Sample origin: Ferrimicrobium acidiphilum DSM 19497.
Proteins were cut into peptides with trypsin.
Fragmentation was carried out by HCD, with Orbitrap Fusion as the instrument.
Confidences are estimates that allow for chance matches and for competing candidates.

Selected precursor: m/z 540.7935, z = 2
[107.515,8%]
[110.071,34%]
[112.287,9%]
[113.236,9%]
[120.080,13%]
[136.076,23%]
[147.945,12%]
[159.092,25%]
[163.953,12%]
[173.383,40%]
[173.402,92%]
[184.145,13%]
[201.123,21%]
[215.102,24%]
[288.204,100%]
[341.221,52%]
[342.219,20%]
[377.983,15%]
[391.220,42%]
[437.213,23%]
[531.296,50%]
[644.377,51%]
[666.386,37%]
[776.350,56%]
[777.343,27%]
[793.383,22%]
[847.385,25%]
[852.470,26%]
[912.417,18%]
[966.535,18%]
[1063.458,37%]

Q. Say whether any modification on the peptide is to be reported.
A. None to report.

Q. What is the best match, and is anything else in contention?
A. DLAHLAGDLR
P(correct): 99%

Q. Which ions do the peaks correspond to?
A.
110.071 immonium H
201.123 a2
288.204 y2
391.220 y7++
437.213 b4
531.296 y5
644.377 y6
793.383 b8
852.470 y8

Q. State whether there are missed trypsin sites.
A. No missed cleavages.

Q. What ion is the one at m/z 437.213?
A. That's b4 at m/z 437.213, in other words the first 4 residues (DLAH), charge 1+.

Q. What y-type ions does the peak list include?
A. y2, y5, y6, y7 and y8.